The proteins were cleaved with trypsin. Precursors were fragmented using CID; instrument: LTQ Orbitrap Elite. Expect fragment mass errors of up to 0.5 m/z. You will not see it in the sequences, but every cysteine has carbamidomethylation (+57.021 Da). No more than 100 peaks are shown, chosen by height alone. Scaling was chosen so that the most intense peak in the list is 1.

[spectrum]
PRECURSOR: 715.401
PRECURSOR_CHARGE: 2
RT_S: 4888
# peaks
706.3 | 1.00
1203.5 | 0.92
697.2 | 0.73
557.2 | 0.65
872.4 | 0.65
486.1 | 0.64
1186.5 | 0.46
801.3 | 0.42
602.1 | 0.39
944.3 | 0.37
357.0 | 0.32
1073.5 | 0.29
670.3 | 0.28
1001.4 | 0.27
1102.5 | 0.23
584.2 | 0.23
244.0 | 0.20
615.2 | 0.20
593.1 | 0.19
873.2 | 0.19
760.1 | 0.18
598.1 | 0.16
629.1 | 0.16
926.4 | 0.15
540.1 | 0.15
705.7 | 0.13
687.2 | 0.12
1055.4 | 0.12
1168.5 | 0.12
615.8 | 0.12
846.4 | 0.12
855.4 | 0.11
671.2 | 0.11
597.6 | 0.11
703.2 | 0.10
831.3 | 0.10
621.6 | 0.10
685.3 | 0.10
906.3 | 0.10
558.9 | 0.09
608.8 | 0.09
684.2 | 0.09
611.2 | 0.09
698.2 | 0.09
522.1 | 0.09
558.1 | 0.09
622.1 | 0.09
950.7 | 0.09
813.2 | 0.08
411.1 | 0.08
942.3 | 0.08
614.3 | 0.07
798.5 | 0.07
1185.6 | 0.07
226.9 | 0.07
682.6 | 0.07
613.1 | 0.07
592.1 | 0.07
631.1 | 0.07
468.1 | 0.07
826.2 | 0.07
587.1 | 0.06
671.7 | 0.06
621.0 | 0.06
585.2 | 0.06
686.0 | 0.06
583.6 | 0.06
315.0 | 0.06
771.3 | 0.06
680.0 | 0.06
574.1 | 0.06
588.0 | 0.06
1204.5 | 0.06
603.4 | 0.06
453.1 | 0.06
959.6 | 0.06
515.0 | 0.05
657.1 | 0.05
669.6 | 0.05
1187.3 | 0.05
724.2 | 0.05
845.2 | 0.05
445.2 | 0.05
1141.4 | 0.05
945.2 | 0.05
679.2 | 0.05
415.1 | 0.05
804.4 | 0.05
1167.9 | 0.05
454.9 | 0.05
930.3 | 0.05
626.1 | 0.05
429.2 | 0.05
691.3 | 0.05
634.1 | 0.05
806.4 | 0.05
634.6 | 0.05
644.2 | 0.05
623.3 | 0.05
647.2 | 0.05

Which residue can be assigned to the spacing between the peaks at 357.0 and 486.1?
The separation is 129.1, consistent with glutamate (E) at residue mass 129.0.

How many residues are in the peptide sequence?
Residues: 13.

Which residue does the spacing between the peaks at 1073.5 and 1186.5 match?
Observed 113.0, residue mass 113.1, matched to leucine or isoleucine (L/I).

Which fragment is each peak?
244.0 [y2], 357.0 [y3], 411.1 [b4-H2O], 429.2 [b4], 468.1 [y4-H2O], 486.1 [y4], 540.1 [b5-H2O or y5-NH3], 557.2 [y5], 558.1 [b5], 602.1 [y11^2], 611.2 [b6-H2O], 629.1 [b6], 670.3 [y6], 671.2 [y6 13C], 706.3 [p-H2O^2], 760.1 [b7], 801.3 [y7], 855.4 [b8-H2O or y8-NH3], 872.4 [y8], 926.4 [b9-H2O], 944.3 [b9], 945.2 [b9 13C], 1001.4 [y9], 1055.4 [b10-H2O], 1073.5 [b10], 1102.5 [y10], 1168.5 [b11-H2O], 1186.5 [b11], 1187.3 [b11 13C], 1203.5 [y11], 1204.5 [y11 13C]

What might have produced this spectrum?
{"LITTEAMIAELPK": "high"}

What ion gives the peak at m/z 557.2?
Ion y5 is the peak at m/z 557.2: the last 5 residues (AELPK), charge 1+.

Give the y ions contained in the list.
y2, y3, y4, y5, y6, y7, y8, y9, y10 and y11.

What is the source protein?
Chaperonin GroEL (groEL, B5ZRD6, Rhizobium leguminosarum), residues 514 to 526; the same sequence is also encoded elsewhere (other genes: 1).